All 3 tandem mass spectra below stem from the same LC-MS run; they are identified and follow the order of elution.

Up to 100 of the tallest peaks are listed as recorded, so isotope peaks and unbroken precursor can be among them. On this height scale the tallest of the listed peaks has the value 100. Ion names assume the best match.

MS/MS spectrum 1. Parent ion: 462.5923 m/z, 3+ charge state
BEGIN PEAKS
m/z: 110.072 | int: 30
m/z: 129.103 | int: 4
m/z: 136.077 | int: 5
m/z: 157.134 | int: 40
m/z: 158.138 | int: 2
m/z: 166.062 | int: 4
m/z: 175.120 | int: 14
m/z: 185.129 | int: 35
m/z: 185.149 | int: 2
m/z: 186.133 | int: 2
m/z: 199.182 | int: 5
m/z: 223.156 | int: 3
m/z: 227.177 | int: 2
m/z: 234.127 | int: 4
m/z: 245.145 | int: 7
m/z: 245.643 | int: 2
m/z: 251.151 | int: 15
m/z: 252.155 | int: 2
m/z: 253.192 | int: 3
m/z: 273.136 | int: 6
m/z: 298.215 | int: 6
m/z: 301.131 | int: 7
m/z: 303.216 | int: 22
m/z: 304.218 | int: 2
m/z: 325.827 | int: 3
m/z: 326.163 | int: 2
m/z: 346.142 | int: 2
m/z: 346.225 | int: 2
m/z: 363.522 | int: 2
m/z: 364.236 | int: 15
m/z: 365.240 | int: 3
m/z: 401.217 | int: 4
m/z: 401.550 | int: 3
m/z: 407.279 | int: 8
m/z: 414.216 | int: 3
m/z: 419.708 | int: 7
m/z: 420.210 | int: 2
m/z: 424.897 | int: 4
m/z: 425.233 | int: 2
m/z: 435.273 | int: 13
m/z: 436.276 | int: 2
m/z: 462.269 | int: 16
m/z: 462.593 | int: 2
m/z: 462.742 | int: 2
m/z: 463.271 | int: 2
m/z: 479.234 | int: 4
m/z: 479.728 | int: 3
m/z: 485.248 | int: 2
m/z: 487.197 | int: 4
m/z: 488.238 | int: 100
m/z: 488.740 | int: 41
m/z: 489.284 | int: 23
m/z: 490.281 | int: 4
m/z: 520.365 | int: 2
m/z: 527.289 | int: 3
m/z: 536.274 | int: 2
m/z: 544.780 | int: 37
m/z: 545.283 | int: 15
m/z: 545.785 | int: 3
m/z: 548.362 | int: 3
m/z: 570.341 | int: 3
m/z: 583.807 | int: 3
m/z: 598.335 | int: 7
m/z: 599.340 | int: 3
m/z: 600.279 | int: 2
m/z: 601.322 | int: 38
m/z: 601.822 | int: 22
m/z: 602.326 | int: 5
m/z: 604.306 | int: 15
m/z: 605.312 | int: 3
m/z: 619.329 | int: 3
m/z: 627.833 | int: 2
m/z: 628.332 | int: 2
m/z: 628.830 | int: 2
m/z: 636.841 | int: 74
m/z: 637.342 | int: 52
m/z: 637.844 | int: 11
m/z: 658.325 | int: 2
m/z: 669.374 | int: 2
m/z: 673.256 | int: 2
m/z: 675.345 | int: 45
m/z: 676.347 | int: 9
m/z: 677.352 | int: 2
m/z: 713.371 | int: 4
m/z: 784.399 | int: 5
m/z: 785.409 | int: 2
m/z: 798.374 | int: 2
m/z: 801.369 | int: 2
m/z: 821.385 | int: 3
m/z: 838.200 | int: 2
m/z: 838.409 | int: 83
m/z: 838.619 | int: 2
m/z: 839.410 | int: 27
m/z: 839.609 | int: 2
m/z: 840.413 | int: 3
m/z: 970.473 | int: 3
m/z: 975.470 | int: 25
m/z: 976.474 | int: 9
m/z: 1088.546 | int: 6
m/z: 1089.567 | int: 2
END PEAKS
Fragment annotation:
110.07: imm(H)
136.08: imm(Y)
157.13: a2
158.14: a2 M+1
175.12: y1
185.13: b2
186.13: b2 M+1
199.18: int(LL-CO)
223.16: int(LH-CO)
227.18: int(LL)
245.15: y4++
251.15: int(LH)
252.16: int(LH) M+1
273.14: int(HY-CO)
298.22: b3
301.13: int(HY)
303.22: y2
304.22: y2 M+1
363.52: y9+++
364.24: int(LLH)
365.24: int(LLH) M+1
401.22: y10+++
401.55: y10+++ M+1
414.22: int(LHY)
419.71: y7++
420.21: y7++ M+1
424.90: y11+++
425.23: y11+++ M+1
435.27: int(ALLH)
436.28: int(ALLH) M+1
462.59: p+++
479.23: y8-H2O++
479.73: y8-NH3++
487.20: int(HYAD)
488.24: y8++
488.74: y8++ M+1
489.28: y4
520.37: a5
544.78: y9++
545.28: y9++ M+1
545.79: y9++ M+2
548.36: b5
601.32: y10++
601.82: y10++ M+1
602.33: y10++ M+2
604.31: y5
605.31: y5 M+1
627.83: y11-H2O++
628.33: y11-NH3++
628.83: y11-NH3++ M+1
636.84: y11++
637.34: y11++ M+1
637.84: y11++ M+2
658.33: y6-NH3
675.35: y6
676.35: y6 M+1
677.35: y6 M+2
821.39: y7-NH3
838.41: y7
839.41: y7 M+1
840.41: y7 M+2
975.47: y8
976.47: y8 M+1
1088.55: y9
Peptide candidates:
* IALLHYADGEKR (confidence 0.99)
Modified residues: none
Matched intensity: 89%
Backbone bonds with an ion: 10 of 11
Species: Nitratidesulfovibrio vulgaris
Order not fixed by the main ion series: G9-E10

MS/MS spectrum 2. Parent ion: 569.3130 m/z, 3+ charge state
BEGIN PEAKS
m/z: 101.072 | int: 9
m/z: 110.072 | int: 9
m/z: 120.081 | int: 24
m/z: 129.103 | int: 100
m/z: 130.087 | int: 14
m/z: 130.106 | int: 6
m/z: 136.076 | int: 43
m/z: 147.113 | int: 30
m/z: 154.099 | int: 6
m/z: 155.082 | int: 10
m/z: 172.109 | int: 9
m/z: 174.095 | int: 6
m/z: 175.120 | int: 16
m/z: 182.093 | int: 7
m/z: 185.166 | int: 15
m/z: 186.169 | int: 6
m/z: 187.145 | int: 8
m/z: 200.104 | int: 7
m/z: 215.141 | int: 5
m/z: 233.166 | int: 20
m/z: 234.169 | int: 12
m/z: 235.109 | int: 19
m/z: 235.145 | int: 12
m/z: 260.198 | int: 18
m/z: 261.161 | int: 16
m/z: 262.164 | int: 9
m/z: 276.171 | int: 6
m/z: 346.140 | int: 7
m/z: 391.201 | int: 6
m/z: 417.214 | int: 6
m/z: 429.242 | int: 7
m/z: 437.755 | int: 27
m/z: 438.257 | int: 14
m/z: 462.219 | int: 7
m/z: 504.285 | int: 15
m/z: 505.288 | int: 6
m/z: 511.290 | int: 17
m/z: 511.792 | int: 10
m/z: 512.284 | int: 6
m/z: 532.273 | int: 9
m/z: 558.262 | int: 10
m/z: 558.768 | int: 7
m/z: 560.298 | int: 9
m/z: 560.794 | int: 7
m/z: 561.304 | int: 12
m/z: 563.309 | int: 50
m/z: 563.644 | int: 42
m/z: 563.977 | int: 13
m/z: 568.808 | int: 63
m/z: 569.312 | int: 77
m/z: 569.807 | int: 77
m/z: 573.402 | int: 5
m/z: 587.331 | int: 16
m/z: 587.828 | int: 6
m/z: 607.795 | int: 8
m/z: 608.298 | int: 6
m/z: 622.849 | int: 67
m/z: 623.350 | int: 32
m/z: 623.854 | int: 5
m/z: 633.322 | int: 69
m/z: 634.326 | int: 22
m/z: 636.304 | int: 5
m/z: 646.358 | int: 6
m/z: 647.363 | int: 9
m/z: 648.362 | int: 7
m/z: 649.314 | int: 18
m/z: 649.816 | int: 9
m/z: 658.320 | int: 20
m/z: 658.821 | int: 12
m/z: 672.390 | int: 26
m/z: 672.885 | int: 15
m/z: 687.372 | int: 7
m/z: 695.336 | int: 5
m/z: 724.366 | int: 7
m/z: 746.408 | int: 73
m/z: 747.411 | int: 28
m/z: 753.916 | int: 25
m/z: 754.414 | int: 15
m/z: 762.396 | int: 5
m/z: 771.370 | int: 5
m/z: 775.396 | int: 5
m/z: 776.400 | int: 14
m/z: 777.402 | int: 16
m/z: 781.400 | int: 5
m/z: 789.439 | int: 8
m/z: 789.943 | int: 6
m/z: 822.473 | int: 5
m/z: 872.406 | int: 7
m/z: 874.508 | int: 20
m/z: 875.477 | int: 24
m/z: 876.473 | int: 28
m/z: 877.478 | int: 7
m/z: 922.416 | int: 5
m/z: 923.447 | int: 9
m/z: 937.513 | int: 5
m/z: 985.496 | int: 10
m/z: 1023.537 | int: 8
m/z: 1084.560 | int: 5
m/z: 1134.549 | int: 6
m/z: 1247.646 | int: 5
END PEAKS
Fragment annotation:
101.07: a1
129.10: y1-H2O
130.09: y1-NH3
130.11: y1-H2O M+1
136.08: imm(Y)
147.11: y1
172.11: a2
182.09: b2-H2O
187.15: y3++
200.10: b2
260.20: y2
346.14: b3-NH3
558.26: b10-H2O++
558.77: b10-H2O++ M+1
563.31: p-H2O+++
563.64: p-H2O+++ M+1
563.98: p-H2O+++ M+2
569.31: p+++
573.40: y5
587.33: y10++
587.83: y10++ M+1
607.80: b11-H2O++
608.30: b11-H2O++ M+1
622.85: y11++
623.35: y11++ M+1
623.85: y11++ M+2
658.32: b12-H2O++
658.82: b12-H2O++ M+1
672.39: y12++
753.92: y13++
754.41: y13++ M+1
789.44: y14++
789.94: y14++ M+1
Peptide candidates:
* QAYVAAREEDVTIIK (confidence 0.99)
Modified residues: none
Matched intensity: 43%
Backbone bonds with an ion: 9 of 14
Species: Nitratidesulfovibrio vulgaris
Order not fixed by the main ion series: A6-D10, V11-T12

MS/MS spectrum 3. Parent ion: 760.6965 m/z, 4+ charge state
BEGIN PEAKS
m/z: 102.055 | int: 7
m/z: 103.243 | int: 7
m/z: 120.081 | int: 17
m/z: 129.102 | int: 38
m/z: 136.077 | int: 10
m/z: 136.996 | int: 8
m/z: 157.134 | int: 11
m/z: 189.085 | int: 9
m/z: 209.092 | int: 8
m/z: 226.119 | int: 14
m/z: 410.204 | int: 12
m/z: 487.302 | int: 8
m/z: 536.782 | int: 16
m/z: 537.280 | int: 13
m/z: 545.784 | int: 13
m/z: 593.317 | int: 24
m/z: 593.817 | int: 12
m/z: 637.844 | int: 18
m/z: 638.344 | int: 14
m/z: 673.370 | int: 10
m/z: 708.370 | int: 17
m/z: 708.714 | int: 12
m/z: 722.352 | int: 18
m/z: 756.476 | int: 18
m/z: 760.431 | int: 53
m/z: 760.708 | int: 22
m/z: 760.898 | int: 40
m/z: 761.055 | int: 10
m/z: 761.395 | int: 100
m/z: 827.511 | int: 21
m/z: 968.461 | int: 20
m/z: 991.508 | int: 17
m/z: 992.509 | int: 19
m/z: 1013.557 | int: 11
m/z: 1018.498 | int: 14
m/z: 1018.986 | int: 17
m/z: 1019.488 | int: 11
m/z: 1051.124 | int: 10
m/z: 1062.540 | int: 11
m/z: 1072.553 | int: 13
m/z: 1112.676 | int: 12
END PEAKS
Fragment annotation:
102.06: imm(E)
410.20: b8++
487.30: y5
536.78: b11-H2O++
537.28: b11-H2O++ M+1
545.78: b11++
593.32: b12-H2O++
593.82: b12-H2O++ M+1
637.84: b13++
638.34: b13++ M+1
673.37: b14++
722.35: b7
756.48: y8
827.51: y9
1072.55: b11-H2O
1112.68: y12
Peptide candidates:
* HIVEAGDPVATLAALGGIEIATLAGLVIGAAR (confidence 0.90)
Modified residues: none
Matched intensity: 31%
Backbone bonds with an ion: 9 of 31
Species: Nitratidesulfovibrio vulgaris
Order not fixed by the main ion series: H1-D7, V9-T11, L12-A13, L15-I20, A21-L23, G25-V27, I28-R32

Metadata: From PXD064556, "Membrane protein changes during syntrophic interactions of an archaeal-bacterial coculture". The study covers Nitratidesulfovibrio vulgaris str. Hildenborough and Methanococcus maripaludis S2. Conditions of this sample: material: whole cells; medium: CCMA medium, anaerobic, 37 °C; time: stationary phase. The protease here was trypsin. MS2 spectra: HCD, acquired on Orbitrap Exploris 480.